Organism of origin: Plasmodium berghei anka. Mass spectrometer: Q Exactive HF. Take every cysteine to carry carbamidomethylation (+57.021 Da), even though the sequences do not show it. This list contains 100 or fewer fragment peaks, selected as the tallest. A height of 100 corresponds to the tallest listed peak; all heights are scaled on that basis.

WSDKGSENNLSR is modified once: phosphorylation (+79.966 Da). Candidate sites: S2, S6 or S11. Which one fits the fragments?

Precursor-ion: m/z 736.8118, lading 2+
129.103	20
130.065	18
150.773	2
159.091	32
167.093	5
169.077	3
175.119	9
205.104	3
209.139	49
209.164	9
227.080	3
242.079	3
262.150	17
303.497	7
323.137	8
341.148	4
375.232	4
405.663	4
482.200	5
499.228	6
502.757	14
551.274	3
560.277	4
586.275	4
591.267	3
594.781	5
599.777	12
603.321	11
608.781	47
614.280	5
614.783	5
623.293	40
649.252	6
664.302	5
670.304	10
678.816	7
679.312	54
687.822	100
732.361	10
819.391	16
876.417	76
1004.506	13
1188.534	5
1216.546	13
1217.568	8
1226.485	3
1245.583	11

Site = S2; peptide = WS(+79.97)DKGSENNLSR. The site that agrees with y9++ at 502.757, y7+ at 819.391 and y8+ at 876.417 is S2 and not S6. y2+ at 262.150, y7+ at 819.391 and y8+ at 876.417 can be explained by S2 but not by S11.

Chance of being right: 99%
Fragment matches: 159.091 Imm-W; 175.119 y1+; 262.150 y2+; 375.232 y3+; 499.228 b4-H3PO4+; 502.757 y9++; 551.274 y10-H2O++; 560.277 y10++; 594.781 y11-H3PO4++; 603.321 y5+; 687.822 precursor-H3PO4++; 732.361 y6+; 819.391 y7+; 876.417 y8+; 1004.506 y9+